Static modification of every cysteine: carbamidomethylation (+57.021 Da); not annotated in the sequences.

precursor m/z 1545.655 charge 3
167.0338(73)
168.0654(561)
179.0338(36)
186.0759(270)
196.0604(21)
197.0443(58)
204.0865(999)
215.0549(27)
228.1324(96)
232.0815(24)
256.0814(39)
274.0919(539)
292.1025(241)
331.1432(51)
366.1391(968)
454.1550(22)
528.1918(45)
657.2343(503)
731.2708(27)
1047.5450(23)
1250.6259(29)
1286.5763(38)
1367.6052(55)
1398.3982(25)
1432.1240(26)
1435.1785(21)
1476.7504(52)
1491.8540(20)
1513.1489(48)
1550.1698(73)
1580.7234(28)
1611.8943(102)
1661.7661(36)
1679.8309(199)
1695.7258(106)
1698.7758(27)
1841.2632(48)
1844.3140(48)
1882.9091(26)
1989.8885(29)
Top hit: no confident match
Measured neutral mass: 4633.943 Da

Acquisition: The sample: material: serum. Proteins were subjected to digestion with trypsin. Ion dissociation was performed by HCD.